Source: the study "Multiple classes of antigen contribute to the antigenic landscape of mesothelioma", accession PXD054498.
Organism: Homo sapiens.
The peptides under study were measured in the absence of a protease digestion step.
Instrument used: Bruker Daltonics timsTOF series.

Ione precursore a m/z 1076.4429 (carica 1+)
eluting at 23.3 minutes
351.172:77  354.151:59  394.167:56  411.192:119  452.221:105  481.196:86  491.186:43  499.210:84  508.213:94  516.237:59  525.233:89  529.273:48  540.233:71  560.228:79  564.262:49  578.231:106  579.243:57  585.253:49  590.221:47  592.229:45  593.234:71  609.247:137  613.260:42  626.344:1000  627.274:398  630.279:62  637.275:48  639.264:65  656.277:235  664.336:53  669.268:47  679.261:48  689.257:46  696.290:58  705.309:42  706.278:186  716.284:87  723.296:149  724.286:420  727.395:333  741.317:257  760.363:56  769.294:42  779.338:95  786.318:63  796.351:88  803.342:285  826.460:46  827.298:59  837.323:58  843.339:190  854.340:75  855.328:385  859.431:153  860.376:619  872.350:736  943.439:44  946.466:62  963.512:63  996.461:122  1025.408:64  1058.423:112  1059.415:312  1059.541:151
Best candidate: SEGPQQNMW
Assignment confidence: firm, 99%
Chemical formula: C45H65N13O16S
Monoisotopic mass: 1075.4393 Da
Precursor mass error: -3.4 ppm
Share of listed intensity explained: 54%
Backbone bonds with an ion: 7 of 8
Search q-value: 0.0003
From protein: AT-rich interactive domain-containing protein 1B (ARID1B, Q8NFD5)
Organism: Homo sapiens
Neutral mass: 1075.436 Da
Fragment ions: b8 at 872.350, y7 at 860.376, b7-NH3 at 724.286, b6 at 627.274, b8-NH3 at 855.328, parent-NH3 at 1059.415, y6 at 803.342, b7 at 741.317, y7-NH3 at 843.339, y5 at 706.278, b7-H2O at 723.296, b6-H2O at 609.247, int GPQQ at 411.192, parent-H2O at 1058.423, y4 at 578.231, b5-H2O at 481.196, b5 at 499.210, y4-H2O at 560.228, b8-H2O at 854.340, y6-NH3 at 786.318, y4 iso1 at 579.243, y5-NH3 at 689.257